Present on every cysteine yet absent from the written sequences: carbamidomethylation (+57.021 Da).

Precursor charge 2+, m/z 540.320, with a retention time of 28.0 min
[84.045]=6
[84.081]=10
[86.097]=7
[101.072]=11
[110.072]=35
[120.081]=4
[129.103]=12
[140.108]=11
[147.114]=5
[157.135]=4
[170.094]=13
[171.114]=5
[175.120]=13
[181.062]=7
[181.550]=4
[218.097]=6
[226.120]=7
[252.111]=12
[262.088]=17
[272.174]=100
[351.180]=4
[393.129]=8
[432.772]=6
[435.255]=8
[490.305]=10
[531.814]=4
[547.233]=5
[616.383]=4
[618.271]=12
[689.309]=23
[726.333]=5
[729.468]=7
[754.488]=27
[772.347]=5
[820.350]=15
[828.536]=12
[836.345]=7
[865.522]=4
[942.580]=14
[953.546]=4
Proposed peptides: {"HNVIK[Propionyl]TGVR": "85%", "something else": "15%"}
Modifications: propionylation on K5; Calculated monoisotopic mass: 1078.6247 Da; Bond coverage: 5 of 8; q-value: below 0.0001; Source protein: 26S proteasome non-ATPase regulatory subunit 3 (PSMD3, O43242); Residues: 400-408; Species: Homo sapiens; Observed mass: 1078.625 Da; Residues whose order the peaks leave open: K5-V8
Fragment assignments:
- 86.097: imm L/I
- 110.072: imm H
- 175.120: y1
- 252.111: b2
- 351.180: b3
- 531.814: p-17^2
- 616.383: y5
- 729.468: y6
- 828.536: y7
- 942.580: y8

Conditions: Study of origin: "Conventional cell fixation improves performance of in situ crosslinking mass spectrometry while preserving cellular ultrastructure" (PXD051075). The study covers Escherichia coli and Homo sapiens. Experimental condition: strain: A549; material: cells; treatment: 4% formaldehyde fixation; dose: 1 mM labeling reagent; time: 30 min labeling; medium: Ham's F-12K with 10% FBS. The protease used was trypsin. The spectra come from Orbitrap Eclipse, and fragmentation was by HCD.